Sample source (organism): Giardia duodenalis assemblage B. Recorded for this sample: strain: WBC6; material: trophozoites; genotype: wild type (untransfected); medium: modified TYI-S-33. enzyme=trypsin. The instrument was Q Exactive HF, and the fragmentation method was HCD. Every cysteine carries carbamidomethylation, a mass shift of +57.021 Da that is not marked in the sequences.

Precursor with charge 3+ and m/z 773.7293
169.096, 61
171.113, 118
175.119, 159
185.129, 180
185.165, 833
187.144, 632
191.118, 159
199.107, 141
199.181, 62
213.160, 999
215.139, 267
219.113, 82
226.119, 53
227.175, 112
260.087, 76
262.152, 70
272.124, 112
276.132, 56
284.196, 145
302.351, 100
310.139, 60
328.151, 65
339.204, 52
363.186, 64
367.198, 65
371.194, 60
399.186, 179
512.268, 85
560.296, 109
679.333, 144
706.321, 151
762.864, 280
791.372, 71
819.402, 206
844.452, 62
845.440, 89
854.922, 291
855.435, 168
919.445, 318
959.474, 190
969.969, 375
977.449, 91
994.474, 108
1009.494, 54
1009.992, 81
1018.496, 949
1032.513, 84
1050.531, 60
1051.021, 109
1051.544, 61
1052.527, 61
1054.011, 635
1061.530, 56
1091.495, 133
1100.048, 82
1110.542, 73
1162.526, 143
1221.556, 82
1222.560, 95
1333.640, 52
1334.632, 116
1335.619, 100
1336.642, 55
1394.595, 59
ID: VLAPTEAIISTNDRYWQGER
Est. probability: 99%
Alternative assignments: none close
Elemental formula: C102H159N29O33
Monoisotopic mass: 2318.1655 Da
Precursor error: +0.2 ppm
Backbone bonds with an ion: 10 of 19
Neutral mass: 2318.166 Da
Residues the ladder does not order: V1-L2, S10-D13, R14-E19
Explained peaks: b2 at 213.160, y17 2+ at 1018.496, a2 at 185.165, y18 2+ at 1054.011, y16 2+ at 969.969, y15 2+ at 919.445, y14 2+ at 854.922, y12 2+ at 762.864, y13 2+ at 819.402, internal-LA at 185.129, internal-APTE at 399.186, y1 at 175.119, y11 2+ at 706.321, b3 at 284.196, y17 3+ at 679.333, internal-PT at 199.107, y8-H2O at 1091.495, internal-PT-CO at 171.113, internal-II at 227.175, y7 at 994.474, y7-NH3 at 977.449, internal-PTEAI at 512.268, y17-NH3 2+ at 1009.992, internal-PTE at 328.151, internal-II-CO at 199.181, internal-AP at 169.096, internal-PTE-H2O at 310.139, y11-NH3 at 1394.595, y17-H2O 2+ at 1009.494